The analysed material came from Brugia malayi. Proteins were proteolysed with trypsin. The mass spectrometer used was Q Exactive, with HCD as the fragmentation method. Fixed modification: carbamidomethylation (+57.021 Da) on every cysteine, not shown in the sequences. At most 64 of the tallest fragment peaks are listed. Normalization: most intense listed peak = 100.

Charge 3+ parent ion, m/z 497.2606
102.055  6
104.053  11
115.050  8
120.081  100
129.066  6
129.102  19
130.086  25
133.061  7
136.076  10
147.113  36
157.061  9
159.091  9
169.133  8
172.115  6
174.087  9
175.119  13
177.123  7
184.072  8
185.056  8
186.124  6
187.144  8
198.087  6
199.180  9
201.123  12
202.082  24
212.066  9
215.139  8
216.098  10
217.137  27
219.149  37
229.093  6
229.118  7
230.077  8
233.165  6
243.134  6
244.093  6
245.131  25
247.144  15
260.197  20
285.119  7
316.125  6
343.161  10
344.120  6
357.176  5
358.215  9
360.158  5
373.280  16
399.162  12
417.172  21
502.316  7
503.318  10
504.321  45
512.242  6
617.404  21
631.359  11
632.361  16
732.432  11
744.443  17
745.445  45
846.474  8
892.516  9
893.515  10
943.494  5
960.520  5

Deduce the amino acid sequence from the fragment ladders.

The neutral mass is 1488.760 Da for the 3+ precursor at m/z 497.2606.

Series: y; read from: C-terminus; start: water plus a proton (19.018):
y1 147.113: +128.095 = K
y2 260.197: +113.084 = L/I
y3 373.280: +113.083 = L/I
y4 504.321: +131.041 = M
y5 617.404: +113.083 = L/I
y6 732.432: +115.028 = D
y7 846.474: +114.042 = N
y8 960.520: +114.046 = N
MH+ exceeds the last y ion by 529.25, corresponding to residues left unassigned

b ions, from the N-terminus, starting at a proton (1.007):
b2 202.082: +201.075 = a gap that may be N + S (this step gives no order)
b3 316.125: +114.043 = N
b4 417.172: +101.047 = T

Given the precursor mass, the b ion at 417.172 and the y ion at 960.520 break bonds that are 113.08 apart: L/I

Together the steps give [201.075 Da]NTLNNDLMLLK, with each open stretch written as its mass. L = Leu or Ile.

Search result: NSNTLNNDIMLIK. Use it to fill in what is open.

201.075 = NS (calculated 201.075)
The whole peptide comes to 1488.761 Da, against 1488.760 measured.

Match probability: 99%
Matched peaks: 104.053 (immonium M), 129.102 (y1-H2O), 130.086 (y1-NH3), 147.113 (y1), 174.087 (a2), 184.072 (b2-H2O), 185.056 (b2-NH3), 187.144 (y3(2+)), 202.082 (b2), 260.197 (y2), 316.125 (b3), 343.161 (int(NDI)), 344.120 (int(NND)), 358.215 (int(IML)), 360.158 (int(DIM)), 373.280 (y3), 399.162 (b4-H2O), 417.172 (b4), 504.321 (y4), 512.242 (b5-H2O), 617.404 (y5), 732.432 (y6), 846.474 (y7), 943.494 (y8-NH3), 960.520 (y8)